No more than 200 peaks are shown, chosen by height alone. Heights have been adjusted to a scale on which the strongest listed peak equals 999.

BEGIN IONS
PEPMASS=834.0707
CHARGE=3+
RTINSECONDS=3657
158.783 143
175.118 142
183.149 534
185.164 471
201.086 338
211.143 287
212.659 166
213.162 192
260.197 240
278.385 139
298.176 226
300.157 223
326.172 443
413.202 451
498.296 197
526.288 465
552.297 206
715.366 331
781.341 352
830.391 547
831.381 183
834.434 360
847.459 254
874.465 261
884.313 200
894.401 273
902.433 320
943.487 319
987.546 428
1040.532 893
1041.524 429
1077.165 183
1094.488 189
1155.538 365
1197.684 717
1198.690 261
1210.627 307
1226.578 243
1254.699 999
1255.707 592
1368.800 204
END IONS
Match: VLPLSDLFNDC(cam)ADPLDYYEIK (fairly confident, 90%)
Modified residues: carbamidomethylation on C11
Theoretical neutral mass: 2499.1879 Da
Intensity explained: 41%
Bond coverage: 9 of 20
Source protein: Nucleoporin NUP157 (NUP157, P40064)
Organism: Saccharomyces cerevisiae
Observed mass: 2499.190 Da
Stretches of unproven order: V1-L2, P3-C11, Y18-E19, I20-K21
Fragment assignments:
* 185.164 = a2
* 213.162 = b2
* 260.197 = y2
* 298.176 = internal PLS
* 326.172 = internal DPL
* 413.202 = internal PLSD
* 526.288 = internal PLSDL
* 552.297 = y4
* 715.366 = y5
* 781.341 = internal PLDYYE
* 830.391 = y6
* 943.487 = y7
* 1040.532 = y8
* 1155.538 = y9
* 1226.578 = y10
Probably mixed in: EAVIGPIIEAADSIIR (2+), giving y1 175.118, b2 201.086, b3 300.157, y8 874.465, y9 987.546, y11 1197.684, y12 1254.699

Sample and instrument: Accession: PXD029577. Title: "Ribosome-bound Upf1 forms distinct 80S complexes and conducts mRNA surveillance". Taxonomy: Saccharomyces cerevisiae. Recorded for this sample: method: Orbitrap Fusion Lumos, C-terminal FLAG tag dataset. For digestion, trypsin was used.